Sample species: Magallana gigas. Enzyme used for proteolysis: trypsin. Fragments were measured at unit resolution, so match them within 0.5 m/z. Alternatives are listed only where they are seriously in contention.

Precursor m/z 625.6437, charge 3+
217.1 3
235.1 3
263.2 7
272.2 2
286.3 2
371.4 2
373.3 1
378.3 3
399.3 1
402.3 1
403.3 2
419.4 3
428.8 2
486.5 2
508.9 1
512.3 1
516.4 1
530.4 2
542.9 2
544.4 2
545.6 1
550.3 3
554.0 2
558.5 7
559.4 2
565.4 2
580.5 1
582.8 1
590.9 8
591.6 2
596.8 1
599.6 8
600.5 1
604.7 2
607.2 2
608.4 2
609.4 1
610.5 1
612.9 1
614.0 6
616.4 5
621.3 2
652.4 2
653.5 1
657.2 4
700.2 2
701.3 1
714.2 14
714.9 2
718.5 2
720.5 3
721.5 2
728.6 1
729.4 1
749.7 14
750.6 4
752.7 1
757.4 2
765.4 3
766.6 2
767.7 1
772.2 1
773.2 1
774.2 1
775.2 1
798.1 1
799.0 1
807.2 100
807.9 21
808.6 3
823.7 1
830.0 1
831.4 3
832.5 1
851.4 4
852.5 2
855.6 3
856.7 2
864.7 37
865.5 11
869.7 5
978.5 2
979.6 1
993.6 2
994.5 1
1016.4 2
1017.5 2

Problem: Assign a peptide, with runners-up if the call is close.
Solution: FDDANDLLDKYYAIAK (prob. 99%)

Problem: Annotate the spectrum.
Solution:
- 807.2: y14++
- 864.7: y15++
- 749.7: y13++
- 714.2: y12++
- 599.6: y10++
- 263.2: b2
- 235.1: a2
- 378.3: b3
- 542.9: y9++
- 486.5: y8++

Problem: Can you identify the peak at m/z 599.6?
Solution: m/z 599.6: y10++, the last 10 residues (LLDKYYAIAK), charge 2+.

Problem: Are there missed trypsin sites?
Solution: 1 found, after K10.

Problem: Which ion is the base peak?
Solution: That peak, m/z 807.2, is y14++: the last 14 residues (DANDLLDKYYAIAK), charge 2+.